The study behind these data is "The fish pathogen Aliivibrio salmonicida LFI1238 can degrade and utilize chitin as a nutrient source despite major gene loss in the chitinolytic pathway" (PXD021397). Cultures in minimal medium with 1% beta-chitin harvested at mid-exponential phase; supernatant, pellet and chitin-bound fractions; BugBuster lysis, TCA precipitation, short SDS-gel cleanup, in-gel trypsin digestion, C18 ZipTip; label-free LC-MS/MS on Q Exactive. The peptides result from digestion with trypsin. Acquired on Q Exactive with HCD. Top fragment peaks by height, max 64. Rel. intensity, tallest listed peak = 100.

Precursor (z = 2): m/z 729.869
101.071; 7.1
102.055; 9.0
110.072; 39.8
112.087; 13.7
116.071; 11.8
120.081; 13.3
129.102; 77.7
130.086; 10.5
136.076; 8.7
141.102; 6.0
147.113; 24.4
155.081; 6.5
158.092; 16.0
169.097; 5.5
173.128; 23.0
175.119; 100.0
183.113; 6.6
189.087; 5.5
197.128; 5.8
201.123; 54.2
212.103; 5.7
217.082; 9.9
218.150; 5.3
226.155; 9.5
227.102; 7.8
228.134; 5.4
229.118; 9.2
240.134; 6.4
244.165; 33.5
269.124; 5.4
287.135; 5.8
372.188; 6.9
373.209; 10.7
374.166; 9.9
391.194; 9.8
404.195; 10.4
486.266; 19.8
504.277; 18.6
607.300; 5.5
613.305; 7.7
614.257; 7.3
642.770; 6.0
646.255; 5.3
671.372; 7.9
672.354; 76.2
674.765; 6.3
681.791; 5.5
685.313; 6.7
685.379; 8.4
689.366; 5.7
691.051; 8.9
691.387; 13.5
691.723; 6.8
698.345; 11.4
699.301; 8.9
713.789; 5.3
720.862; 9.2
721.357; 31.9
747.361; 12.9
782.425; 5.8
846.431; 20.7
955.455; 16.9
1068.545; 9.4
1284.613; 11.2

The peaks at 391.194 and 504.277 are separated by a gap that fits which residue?
Here the gap is 113.083, a match for leucine or isoleucine (L/I) with its residue mass of 113.084.

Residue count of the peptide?
A total of 12 residues.

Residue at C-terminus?
Arginine (R)

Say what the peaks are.
102.055 -> immonium E, 112.087 -> immonium R-NH3, 158.092 -> y(1)-NH3, 175.119 -> y(1), 189.087 -> SE-CO internal, 201.123 -> a(2), 217.082 -> SE internal, 228.134 -> LN internal, 229.118 -> b(2), 287.135 -> y(2)-NH3, 374.166 -> y(3)-NH3, 391.194 -> y(3), 486.266 -> y(4)-H2O, 504.277 -> y(4), 607.300 -> y(10)-NH3(2+), 613.305 -> b(5), 672.354 -> y(11)(2+), 720.862 -> parent-H2O(2+), 721.357 -> parent-NH3(2+), 747.361 -> y(6), 846.431 -> y(7), 955.455 -> b(8), 1068.545 -> b(9), 1284.613 -> b(11)

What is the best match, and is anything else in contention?
#1 DLNNRVNELSER 0.99